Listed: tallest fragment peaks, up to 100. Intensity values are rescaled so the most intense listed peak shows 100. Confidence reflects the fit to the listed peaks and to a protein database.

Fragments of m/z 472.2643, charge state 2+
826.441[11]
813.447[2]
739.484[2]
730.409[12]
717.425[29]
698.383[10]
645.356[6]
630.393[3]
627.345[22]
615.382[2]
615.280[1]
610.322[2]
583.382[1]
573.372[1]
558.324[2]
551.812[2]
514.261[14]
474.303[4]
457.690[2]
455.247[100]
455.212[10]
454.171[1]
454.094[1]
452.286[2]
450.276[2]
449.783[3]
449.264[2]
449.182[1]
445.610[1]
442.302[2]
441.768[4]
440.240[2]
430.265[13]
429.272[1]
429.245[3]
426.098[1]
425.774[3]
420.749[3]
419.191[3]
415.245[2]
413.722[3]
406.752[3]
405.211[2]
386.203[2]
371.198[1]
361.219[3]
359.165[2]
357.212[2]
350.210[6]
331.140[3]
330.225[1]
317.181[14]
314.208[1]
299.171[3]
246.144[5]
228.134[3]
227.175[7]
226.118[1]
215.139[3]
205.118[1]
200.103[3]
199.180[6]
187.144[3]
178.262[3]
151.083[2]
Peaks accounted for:
246.144: y2+ +QV
317.181: y3+ +A
430.265: y4+ +I
558.324: y5+ +Q
645.356: y6+ +S
299.171: b3+ +GLQ
386.203: b4+ +S
514.261: b5+ +Q
627.345: b6+ +I
698.383: b7+ +A
826.441: b8+ +Q
228.134: y2-H2O+
610.322: b6-NH3+
First choice: GLQSQIAQV (confident, 99%)
Molecular formula: C40H70N12O14 | Calculated mass: 942.5134 Da | Precursor mass error: +0.6 ppm | Matched intensity: 28% | Organism: Homo sapiens | Observed mass: 942.514 Da | Order taken from the database: G1-Q3

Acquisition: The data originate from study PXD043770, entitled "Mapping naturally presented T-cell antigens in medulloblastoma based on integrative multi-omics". In terms of species, the sample is from Homo sapiens. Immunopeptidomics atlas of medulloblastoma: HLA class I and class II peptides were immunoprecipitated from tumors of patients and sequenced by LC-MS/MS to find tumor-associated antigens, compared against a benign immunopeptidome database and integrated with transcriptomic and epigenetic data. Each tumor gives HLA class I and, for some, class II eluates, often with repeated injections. The samples were not digested with a protease. Instrument: Orbitrap Fusion Lumos (fragmentation by CID).